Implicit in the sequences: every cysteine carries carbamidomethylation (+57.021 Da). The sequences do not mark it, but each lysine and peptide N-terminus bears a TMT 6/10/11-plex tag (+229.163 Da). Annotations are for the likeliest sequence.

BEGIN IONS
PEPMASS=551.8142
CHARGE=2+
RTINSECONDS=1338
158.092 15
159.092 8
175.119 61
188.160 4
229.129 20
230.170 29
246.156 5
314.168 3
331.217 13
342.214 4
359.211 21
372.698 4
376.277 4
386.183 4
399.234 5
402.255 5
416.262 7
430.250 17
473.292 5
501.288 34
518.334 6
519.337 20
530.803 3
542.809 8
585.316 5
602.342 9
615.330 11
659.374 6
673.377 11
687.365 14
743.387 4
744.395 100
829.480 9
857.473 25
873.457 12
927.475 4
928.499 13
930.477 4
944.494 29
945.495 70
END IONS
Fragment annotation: y1 +R 175.119, y2 +A 246.156, y4 +GL 416.262, y5 +W 602.342, y6 +A 673.377, b1 +E 359.211, b2 +A 430.250, b3 +A 501.288, b4 +W 687.365, b5 +G 744.395, b6 +L 857.473, y1-NH3 158.092, y2-NH3 229.129, y3-NH3 342.214, y4-NH3 399.234, y5-NH3 585.316, a1 331.217, a2 402.255, a3 473.292, a4 659.374, a6 829.480, precursor-H2O^2 542.809, internal AAWG 386.183, Imm-W 159.092, intact tag 230.170
Proposed peptides:
- EAAWGLAR (prob. 99%)
Mods: only the fixed ones
Molecular formula: C47[13C]4H80N13[15N]O13
Mass error: +0.4 ppm
Intensity explained: 70%
Bonds covered: 7 of 7

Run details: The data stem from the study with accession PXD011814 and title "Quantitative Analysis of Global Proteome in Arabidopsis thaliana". Species of origin: Arabidopsis thaliana. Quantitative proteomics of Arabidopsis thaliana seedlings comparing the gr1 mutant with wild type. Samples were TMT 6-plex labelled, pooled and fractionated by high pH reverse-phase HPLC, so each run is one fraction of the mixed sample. Sample conditions: material: seedling. Proteins were cut into peptides with trypsin. Mass spectrometer: Q Exactive. Fragmentation method: HCD.